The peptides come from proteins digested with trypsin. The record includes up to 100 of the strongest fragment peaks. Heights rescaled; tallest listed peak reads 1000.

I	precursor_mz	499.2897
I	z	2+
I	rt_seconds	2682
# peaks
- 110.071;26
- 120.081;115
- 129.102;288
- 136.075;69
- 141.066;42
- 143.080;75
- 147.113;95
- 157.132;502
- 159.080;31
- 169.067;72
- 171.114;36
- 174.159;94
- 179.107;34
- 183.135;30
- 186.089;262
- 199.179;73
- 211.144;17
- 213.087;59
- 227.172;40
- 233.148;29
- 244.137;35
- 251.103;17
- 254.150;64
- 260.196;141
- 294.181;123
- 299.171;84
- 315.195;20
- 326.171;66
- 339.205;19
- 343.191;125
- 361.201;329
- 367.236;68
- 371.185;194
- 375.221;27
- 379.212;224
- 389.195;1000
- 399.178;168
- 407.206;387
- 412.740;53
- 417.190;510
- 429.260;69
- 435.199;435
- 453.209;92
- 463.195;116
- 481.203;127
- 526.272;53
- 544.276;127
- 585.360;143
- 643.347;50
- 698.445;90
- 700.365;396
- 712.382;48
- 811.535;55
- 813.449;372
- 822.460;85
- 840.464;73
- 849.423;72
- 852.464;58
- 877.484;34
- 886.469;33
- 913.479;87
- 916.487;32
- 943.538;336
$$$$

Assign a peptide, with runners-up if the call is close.
ALLGVSYFK
How sure: almost certain, 99%

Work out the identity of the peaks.
120.081 → imm. F
129.102 → y1-H2O
136.075 → imm. Y
147.113 → y1
157.132 → a2
294.181 → y2
544.276 → y4
643.347 → y5
700.365 → y6
813.449 → y7